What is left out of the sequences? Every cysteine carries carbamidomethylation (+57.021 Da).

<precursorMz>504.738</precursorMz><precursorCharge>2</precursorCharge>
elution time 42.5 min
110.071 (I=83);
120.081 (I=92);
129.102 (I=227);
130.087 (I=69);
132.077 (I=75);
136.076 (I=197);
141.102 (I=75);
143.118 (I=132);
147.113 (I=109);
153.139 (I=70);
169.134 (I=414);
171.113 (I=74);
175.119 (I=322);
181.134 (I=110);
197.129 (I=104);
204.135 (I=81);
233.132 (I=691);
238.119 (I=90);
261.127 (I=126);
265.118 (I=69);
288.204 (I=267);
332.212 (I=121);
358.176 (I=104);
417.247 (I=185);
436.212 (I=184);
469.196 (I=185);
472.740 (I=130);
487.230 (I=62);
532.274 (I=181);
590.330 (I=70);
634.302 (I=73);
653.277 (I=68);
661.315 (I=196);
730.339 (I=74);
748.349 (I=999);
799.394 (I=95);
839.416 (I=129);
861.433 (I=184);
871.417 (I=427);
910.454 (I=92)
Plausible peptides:
1. M[Oxidation]LSEDELR, probability 99%
Calculated mass: 1007.4594 Da
Intensity explained: 49%
Bond coverage: 7 of 7
Species: Bombyx mori
Measured neutral mass: 1007.461 Da
Order taken from the database: none
Peak identities:
ion	m/z
y1	175.119
b2-CH4SO	197.129
a2	233.132
b2	261.127
y2	288.204
y3	417.247
p-CH4SO++	472.740
y4	532.274
y5	661.315
y6-H2O	730.339
y6	748.349
y7	861.433

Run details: Source organism: Bombyx mori. The digestion used trypsin. Fragment spectra were generated by HCD and measured on Orbitrap Exploris 480.